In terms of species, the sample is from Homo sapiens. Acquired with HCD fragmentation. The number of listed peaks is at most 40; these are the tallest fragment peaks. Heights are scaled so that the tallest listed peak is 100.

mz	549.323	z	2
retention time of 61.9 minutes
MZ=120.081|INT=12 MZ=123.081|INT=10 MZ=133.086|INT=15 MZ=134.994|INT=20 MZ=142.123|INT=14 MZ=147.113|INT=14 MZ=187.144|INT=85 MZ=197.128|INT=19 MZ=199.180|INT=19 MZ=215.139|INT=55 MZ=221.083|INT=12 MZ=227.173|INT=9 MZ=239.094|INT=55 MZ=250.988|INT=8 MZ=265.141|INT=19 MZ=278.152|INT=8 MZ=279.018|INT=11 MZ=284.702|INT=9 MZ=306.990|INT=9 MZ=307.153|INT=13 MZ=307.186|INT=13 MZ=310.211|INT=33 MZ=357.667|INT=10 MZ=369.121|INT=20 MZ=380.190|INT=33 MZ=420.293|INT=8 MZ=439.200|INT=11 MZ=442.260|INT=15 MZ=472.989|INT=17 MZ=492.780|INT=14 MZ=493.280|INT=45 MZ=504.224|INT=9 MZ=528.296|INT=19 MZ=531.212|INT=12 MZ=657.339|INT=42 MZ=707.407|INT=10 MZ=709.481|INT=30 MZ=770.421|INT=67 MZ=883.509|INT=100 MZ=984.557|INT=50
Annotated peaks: y1 = 147.113 | y2 = 278.152 | y4 = 528.296 | y5 = 657.339 | y6 = 770.421 | y7 = 883.509 | y7²⁺ = 442.260 | y8 = 984.557 | y8²⁺ = 492.780 | b2 = 215.139 | b6 = 707.407 | b2-H2O = 197.128 | b3-H2O = 310.211 | a2 = 187.144 | internal LL-CO = 199.180 | internal LL = 227.173 | internal LEH = 380.190 | internal LLEH = 493.280
Call: ITLLEHLMK [near certain, 99%]
Calculated mass: 1096.6315 Da
Explained intensity: 65%
Backbone bonds with an ion: 8 of 8
Protein match: Mitotic checkpoint serine/threonine-protein kinase BUB1 (BUB1, O43683)
Position in protein: 46-54
Protein's organism: Homo sapiens
Precursor neutral mass: 1096.631 Da
Order not fixed by the main ion series: none